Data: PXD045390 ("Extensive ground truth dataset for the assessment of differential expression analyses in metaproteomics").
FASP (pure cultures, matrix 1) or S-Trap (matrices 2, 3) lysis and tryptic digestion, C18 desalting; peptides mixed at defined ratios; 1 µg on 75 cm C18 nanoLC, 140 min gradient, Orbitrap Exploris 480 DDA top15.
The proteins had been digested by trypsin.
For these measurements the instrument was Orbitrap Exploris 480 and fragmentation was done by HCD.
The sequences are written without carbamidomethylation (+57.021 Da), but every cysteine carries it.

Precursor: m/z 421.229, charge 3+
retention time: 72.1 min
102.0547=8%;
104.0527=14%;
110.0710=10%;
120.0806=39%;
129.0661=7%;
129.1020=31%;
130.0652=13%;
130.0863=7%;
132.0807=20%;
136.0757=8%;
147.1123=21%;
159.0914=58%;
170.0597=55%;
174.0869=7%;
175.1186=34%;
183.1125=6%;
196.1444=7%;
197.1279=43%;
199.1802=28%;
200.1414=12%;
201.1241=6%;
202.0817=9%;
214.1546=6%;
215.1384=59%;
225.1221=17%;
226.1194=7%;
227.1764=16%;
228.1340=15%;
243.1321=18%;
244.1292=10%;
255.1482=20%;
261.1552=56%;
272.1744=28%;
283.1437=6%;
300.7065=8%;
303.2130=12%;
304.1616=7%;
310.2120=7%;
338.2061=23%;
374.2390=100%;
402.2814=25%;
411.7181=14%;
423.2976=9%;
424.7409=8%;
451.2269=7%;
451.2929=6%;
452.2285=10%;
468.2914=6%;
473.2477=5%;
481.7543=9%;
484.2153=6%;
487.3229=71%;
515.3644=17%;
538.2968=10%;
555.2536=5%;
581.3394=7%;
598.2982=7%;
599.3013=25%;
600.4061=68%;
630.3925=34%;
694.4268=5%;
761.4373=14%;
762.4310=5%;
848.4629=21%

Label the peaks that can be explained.
y1 +R at 175.1186, y2 +K at 303.2130, y3 +V at 402.2814, y4 +I at 515.3644, y5 +D at 630.3925, y6 +M at 761.4373, y7 +S at 848.4629, y8++ +N at 481.7543, y9++ +L at 538.2968, y8-NH3++ at 473.2477, b4-NH3 at 484.2153, a2 at 272.1744, Imm-M at 104.0527, Imm-W at 159.0914

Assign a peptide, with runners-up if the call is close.
WLNSMDIVKR (0.99)

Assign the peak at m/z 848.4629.
m/z 848.4629 corresponds to y7, i.e. the last 7 residues (SMDIVKR), charge 1+.

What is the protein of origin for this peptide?
Uncharacterized protein (B5P46_17200, A0A4Q8Z1Z3, Rhizobium leguminosarum), residues 41 to 50 (other genes whose proteins hold it: 5).

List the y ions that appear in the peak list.
y1, y2, y3, y4, y5, y6, y7, y8 and y9.

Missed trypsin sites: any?
1, located after K9.